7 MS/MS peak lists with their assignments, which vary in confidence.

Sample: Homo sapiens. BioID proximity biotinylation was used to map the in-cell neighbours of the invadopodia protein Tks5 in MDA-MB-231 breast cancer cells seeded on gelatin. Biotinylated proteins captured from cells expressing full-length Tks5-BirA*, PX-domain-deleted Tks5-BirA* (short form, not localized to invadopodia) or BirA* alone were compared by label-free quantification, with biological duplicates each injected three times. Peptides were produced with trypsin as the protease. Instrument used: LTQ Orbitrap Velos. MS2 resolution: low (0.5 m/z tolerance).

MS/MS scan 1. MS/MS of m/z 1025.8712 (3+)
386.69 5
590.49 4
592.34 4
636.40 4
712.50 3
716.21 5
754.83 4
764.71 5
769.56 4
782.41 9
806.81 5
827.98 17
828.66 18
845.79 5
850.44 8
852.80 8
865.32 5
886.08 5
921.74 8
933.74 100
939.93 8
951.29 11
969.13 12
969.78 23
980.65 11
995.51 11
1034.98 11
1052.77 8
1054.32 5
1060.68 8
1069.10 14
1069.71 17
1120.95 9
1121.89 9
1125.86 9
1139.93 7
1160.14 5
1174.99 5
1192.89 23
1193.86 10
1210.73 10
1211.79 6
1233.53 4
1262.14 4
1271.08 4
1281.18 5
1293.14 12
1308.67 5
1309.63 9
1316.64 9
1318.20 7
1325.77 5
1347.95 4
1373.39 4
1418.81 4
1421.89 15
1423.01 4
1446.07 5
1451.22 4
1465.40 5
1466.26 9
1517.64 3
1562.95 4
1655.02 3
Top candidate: TVLLSIQALLSAPNPD(cam)DPLANDVAEQWK - 0.20; TVLLSIQALLSAPNPDD(cam)PLANDVAEQWK - 0.15
Precursor neutral mass: 3074.592 Da
Annotation, assuming the first:
y4	590.49
y14 2+	827.98
y16 2+	933.74
y17 2+	969.13
y19 2+	1069.10
y20 2+	1125.86
b10	1052.77
b12	1210.73
b14	1421.89
b27 2+	1465.40
b20-H2O 2+	1034.98
y9 or y19-NH3 2+	1060.68
y24-NH3 2+ or y24-H2O 2+	1316.64
b12 isotope	1211.79
b14 isotope	1423.01

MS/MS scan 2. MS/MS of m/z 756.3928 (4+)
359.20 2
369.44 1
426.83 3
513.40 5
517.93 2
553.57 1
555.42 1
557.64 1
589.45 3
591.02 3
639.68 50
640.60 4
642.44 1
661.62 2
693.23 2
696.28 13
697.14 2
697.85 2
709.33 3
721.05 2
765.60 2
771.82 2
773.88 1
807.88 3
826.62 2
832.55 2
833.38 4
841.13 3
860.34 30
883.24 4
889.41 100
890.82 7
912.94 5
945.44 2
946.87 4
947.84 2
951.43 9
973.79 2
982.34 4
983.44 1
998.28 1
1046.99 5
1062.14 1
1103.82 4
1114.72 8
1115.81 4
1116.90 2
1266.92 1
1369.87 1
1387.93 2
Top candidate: DGNASGTTLLEALDC(cam)ILPPTR(cit)PTDKPLR - 0.85
Mass error: -0.7 ppm | Precursor neutral mass: 3021.542 Da | Order not shown by the fragments: D1-A4, G6-L9, E11-L13, D14-I16, P18-D24, K25-R28
Annotation:
y4	513.40
y11 2+	639.68
y12 2+	696.28
y15 2+	890.82
y18 2+	1046.99
y19 2+	1103.82
y23 3+	860.34
y24 3+	889.41

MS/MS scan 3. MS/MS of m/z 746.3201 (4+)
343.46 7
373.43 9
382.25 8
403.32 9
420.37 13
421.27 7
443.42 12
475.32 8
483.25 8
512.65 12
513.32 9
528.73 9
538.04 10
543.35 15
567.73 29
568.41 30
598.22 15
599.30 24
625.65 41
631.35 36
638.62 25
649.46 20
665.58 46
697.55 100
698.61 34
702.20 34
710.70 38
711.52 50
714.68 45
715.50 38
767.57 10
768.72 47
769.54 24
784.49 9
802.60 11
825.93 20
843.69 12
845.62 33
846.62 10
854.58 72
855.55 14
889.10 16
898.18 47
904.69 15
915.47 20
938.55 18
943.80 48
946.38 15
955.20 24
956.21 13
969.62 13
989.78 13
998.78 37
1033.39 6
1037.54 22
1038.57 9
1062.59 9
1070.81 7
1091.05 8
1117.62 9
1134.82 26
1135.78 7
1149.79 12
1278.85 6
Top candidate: unknown
Precursor neutral mass: 2981.251 Da

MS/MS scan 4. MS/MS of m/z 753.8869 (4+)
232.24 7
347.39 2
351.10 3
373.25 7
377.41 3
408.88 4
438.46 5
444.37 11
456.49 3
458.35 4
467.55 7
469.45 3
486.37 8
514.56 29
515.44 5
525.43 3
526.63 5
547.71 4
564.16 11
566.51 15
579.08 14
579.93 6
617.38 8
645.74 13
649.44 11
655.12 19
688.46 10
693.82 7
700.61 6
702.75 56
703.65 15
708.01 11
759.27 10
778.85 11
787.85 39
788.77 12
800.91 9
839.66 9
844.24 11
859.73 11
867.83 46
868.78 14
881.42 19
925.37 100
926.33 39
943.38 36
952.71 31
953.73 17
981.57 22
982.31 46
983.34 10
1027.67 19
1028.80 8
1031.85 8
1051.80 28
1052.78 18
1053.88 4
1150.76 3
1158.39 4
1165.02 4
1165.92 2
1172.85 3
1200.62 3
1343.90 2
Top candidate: GEWIKPGAIVIDC(cam)GINYVPDDKKPN(deam)GR - 0.90
Mass error: +0.3 ppm | Species: Homo sapiens | Precursor neutral mass: 3011.518 Da | Order not shown by the fragments: G1-W3, K5-A8, P19-D21, G26-R27
Annotation:
y2	232.24
y3	347.39
y4	444.37
y6	700.61
y6 2+	351.10
y9	1027.67
y9 2+	514.56
y10 2+	564.16
y11 2+	645.74
y12 2+	702.75
y13 2+	759.27
y14 2+	787.85
y15 2+	867.83
y15 3+	579.08
y16 2+	925.37
y16 3+	617.38
y17 2+	981.57
y17 3+	655.12
b3	373.25
b4	486.37
b8	839.66
b9	952.71
b10	1051.80
b10 2+	526.63
b11	1165.02
a4	458.35
b9 isotope	953.73
y9 isotope	1028.80
b10 isotope	1052.78
b11 isotope	1165.92

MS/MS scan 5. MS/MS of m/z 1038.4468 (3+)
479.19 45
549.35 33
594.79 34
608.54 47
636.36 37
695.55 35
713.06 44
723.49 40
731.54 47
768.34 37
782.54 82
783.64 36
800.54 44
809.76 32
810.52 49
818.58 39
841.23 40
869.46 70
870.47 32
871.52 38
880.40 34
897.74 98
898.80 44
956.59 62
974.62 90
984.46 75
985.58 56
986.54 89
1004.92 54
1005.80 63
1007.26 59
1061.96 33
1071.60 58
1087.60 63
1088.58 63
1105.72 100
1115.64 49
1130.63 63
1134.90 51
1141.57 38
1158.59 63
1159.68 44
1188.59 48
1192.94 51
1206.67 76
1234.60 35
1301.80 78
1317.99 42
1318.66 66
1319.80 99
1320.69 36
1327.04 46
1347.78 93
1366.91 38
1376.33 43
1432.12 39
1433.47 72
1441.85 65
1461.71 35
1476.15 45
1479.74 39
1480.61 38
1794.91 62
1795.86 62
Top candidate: NHSSASFSSSITINTTC(cam)C(cam)SSSSSSSSS(fo)LSK - 0.20; NHSSASFSSSITINTTC(cam)C(cam)SSSSSSSSSLS(fo)K - 0.20; NHSSASFSSSITINTTC(cam)C(cam)SSSSSSSS(fo)SLSK - 0.20; NHSSASFSSSITINTTC(cam)C(cam)SSSSS(fo)SSSSLSK - 0.05
Precursor neutral mass: 3112.319 Da
Annotation, assuming the first:
y5	549.35
y6	636.36
y7	723.49
y8	810.52
y10	984.46
y11	1071.60
y12	1158.59
y13	1318.66
y16 2+	841.23
y17	1794.91
y19 2+	1004.92
y20 2+	1061.96
b7	731.54
b12	1206.67
b13	1319.80
b15 2+	768.34
b26 2+	1327.04
b16 2+ or b8	818.58
y9 or y17 2+	897.74
y10 isotope	985.58
y12 isotope	1159.68
b13 isotope	1320.69

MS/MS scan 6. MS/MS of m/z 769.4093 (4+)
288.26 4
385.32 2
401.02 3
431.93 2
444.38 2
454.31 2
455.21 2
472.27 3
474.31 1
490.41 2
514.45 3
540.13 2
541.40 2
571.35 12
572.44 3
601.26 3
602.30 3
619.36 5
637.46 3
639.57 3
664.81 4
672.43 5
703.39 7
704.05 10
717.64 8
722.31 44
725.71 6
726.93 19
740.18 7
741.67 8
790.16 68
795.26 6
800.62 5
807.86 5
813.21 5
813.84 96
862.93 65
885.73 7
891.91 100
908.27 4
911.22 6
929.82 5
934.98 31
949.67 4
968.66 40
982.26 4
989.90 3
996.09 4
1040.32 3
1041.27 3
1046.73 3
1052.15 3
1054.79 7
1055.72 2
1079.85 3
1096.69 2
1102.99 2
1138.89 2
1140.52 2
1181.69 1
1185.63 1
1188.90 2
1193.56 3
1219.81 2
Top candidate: TATESFASD(cam)PILYRPVAVALDTKGPEIR - 0.75; TATESFASDPILYRPVAVALD(cam)TKGPEIR - 0.10
Species: Homo sapiens | Precursor neutral mass: 3073.608 Da
Annotation, assuming the first:
y2	288.26
y4	514.45
y5	571.35
y7	800.62
y17 2+	949.67
y19 2+	1054.79
y21 3+	790.16
y22 3+	813.84
y23 3+	862.93
y24 3+	891.91
y25 3+	934.98
y26 3+	968.66
b6	637.46
b8	795.26
b5-H2O	472.27
b6-H2O	619.36
y5 isotope	572.44

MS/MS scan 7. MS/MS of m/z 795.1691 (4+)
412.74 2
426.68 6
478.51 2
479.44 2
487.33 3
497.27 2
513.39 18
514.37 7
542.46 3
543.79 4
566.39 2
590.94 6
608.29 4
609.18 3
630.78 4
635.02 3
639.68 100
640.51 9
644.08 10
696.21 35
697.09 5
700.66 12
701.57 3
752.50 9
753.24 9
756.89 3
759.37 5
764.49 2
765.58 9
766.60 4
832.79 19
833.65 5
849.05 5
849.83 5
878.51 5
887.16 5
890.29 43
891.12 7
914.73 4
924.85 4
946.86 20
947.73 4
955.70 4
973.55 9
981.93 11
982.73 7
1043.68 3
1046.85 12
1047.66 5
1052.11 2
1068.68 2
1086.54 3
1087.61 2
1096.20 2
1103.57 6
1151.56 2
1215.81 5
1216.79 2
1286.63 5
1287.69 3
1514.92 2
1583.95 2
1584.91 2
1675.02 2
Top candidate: (fo)-KDGNASGTTLLEALDC(cam)ILPPTRPTDKPLR - 0.65; K(fo)DGNASGTTLLEALDC(cam)ILPPTRPTDKPLR - 0.20
Precursor neutral mass: 3176.647 Da
Annotation, assuming the first:
y4	513.39
y9 2+	542.46
y10 2+	590.94
y11 2+	639.68
y12 2+	696.21
y13 2+	752.50
y14 2+	832.79
y15 2+	890.29
y16 2+	946.86
y17 2+	981.93
y18 2+	1046.85
b8	759.37
b10	973.55
b10 2+	487.33
b11	1086.54
b12	1215.81
b13	1286.63
b13 2+	644.08
b14 2+	700.66
b15	1514.92
b11-H2O	1068.68
b11 isotope	1087.61
b12 isotope	1216.79
b13 isotope	1287.69